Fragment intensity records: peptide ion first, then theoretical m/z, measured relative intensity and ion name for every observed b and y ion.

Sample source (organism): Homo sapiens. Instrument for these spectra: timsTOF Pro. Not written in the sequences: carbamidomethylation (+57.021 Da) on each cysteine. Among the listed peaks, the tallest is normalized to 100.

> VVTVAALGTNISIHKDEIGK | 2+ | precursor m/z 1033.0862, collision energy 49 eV
[
1. 199.144 64 = b2+
2. 300.192 57 = b3+
3. 317.218 17 = y3+
4. 399.260 22 = b4+
5. 446.261 21 = y4+
6. 470.297 53 = b5+
7. 541.334 100 = b6+
8. 561.288 23 = y5+
9. 654.419 51 = b7+
10. 689.383 31 = y6+
11. 812.488 18 = b9+
12. 826.442 67 = y7+
13. 926.531 14 = b10+
14. 939.526 31 = y8+
15. 1026.558 65 = y9+
16. 1039.615 14 = b11+
17. 1126.647 6 = b12+
18. 1139.642 30 = y10+
19. 1253.685 12 = y11+
20. 1354.733 17 = y12+
21. 1411.754 46 = y13+
22. 1504.885 17 = b15+
23. 1524.838 38 = y14+
24. 1595.875 7 = y15+
25. 1619.911 28 = b16+
26. 1666.912 3 = y16+
]

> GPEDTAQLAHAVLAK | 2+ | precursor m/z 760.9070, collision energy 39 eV
[
1. 331.234 76 = y3+
2. 399.151 93 = b4+
3. 430.302 35 = y4+
4. 501.340 87 = y5+
5. 571.236 92 = b6+
6. 638.398 69 = y6+
7. 699.294 81 = b7+
8. 709.436 37 = y7+
9. 812.378 74 = b8+
10. 822.520 97 = y8+
11. 883.416 47 = b9+
12. 950.578 100 = y9+
13. 1020.474 58 = b10+
14. 1021.615 85 = y10+
15. 1091.512 30 = b11+
16. 1122.663 85 = y11+
17. 1190.580 90 = b12+
18. 1237.690 69 = y12+
19. 1366.733 94 = y13+
]

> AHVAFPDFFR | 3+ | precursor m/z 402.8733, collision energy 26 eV
[
1. 209.103 14 = b2+
2. 308.172 80 = b3+
3. 322.187 35 = y2+
4. 379.209 39 = b4+
5. 469.256 28 = y3+
6. 526.277 24 = b5+
7. 584.283 100 = y4+
8. 681.336 77 = y5+
]

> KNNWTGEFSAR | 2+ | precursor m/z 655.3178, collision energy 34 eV
[
1. 644.315 64 = b5+
2. 767.368 15 = y7+
3. 953.448 38 = y8+
4. 1067.490 43 = y9+
5. 1181.533 100 = y10+
]

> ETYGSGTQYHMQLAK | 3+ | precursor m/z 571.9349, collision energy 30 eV
[
1. 231.098 57 = b2+
2. 509.761 100 = y8++
3. 588.795 41 = y10++
4. 590.333 38 = y5+
5. 632.311 44 = y11++
6. 660.822 57 = y12++
7. 727.392 33 = y6+
8. 742.354 48 = y13++
9. 792.877 50 = y14++
10. 890.455 29 = y7+
11. 1018.514 31 = y8+
12. 1320.636 10 = y12+
]

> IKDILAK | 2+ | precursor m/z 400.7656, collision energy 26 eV
[
1. 331.234 84 = y3+
2. 357.213 100 = b3+
3. 444.318 79 = y4+
4. 470.297 72 = b4+
5. 559.345 60 = y5+
6. 583.381 63 = b5+
7. 687.440 68 = y6+
]

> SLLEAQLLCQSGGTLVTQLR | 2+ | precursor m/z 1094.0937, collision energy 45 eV
[
1. 514.287 76 = b5+
2. 517.309 100 = y4+
3. 642.346 84 = b6+
4. 729.462 85 = y6+
5. 755.430 89 = b7+
6. 868.514 88 = b8+
7. 1031.584 76 = y10+
8. 1319.674 98 = y12+
9. 1432.758 35 = y13+
]

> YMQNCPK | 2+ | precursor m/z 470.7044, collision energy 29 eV
[
1. 244.166 53 = y2+
2. 404.196 100 = y3+
3. 518.239 48 = y4+
4. 646.298 72 = y5+
5. 777.338 51 = y6+
]

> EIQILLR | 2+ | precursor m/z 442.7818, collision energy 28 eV
[
1. 288.203 38 = y2+
2. 371.193 33 = b3+
3. 401.287 38 = y3+
4. 514.371 55 = y4+
5. 642.430 100 = y5+
6. 755.514 32 = y6+
]

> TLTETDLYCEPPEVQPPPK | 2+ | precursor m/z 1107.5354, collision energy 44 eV
[
1. 341.218 68 = y3+
2. 438.271 100 = y4+
3. 445.229 68 = b4+
4. 546.277 25 = b5+
5. 566.330 57 = y5+
6. 661.304 55 = b6+
7. 774.388 91 = b7+
8. 891.493 55 = y8+
9. 937.451 30 = b8+
10. 988.546 72 = y9+
11. 1097.482 47 = b9+
12. 1226.525 15 = b10+
13. 1277.620 50 = y11+
]

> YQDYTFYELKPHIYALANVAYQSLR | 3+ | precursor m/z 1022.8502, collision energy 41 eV
[
1. 292.129 47 = b2+
2. 407.156 54 = b3+
3. 570.219 24 = b4+
4. 666.357 38 = y5+
5. 671.267 44 = b5+
6. 737.394 24 = y6+
7. 818.336 51 = b6+
8. 836.462 54 = y7+
9. 858.465 69 = y15++
10. 922.513 42 = y16++
11. 931.443 5 = b14++
12. 950.505 22 = y8+
13. 966.962 35 = b15++
14. 981.399 33 = b7+
15. 1021.543 5 = y9+
16. 1023.504 100 = b16++
17. 1059.023 62 = b17++
18. 1110.442 25 = b8+
19. 1125.108 39 = y19++
20. 1165.578 80 = b19++
21. 1205.664 22 = y11+
22. 1249.166 39 = y21++
23. 1330.697 32 = y22++
24. 1388.211 30 = y23++
]